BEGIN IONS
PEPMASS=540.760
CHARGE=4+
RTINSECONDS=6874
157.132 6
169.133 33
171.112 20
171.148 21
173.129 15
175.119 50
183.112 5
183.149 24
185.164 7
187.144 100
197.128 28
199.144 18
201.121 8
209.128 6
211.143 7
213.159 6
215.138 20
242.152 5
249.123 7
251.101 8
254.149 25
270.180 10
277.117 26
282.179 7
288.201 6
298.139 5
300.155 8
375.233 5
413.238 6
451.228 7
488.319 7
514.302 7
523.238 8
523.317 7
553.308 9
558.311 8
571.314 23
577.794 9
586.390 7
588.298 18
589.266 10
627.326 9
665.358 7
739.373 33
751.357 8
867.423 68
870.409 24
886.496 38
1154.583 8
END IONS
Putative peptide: ADLRPADMIPAEEYHFER (confidence 99%)
Molecular formula: C95H142N26O30S
Calculated mass: 2159.0106 Da
Protein: Down-regulator of invasive growth 1 (DIG1, Q03063)
Location: 308-325
Organism: Saccharomyces cerevisiae
Observed mass: 2159.011 Da
Residues whose order the peaks leave open: A1-L3, R4-P5, A6-D7, P10-E13, Y14-H15, F16-E17
Identified fragments: 175.12 is y1 | 282.18 is int(IPA) | 298.14 is int(PAE) | 300.16 is b3 | 451.23 is y3 | 553.31 is b5 | 589.27 is y9^2+ | 739.37 is b7 | 751.36 is y5 | 870.41 is b8

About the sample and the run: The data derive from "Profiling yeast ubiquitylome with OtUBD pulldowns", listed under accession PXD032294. In terms of species, the sample is from Saccharomyces cerevisiae. Conditions of this sample: material: whole cell lysate, affinity pulldown eluate; medium: YPD; time: mid-exponential phase. Proteolysis was carried out with trypsin. Acquired on Q Exactive.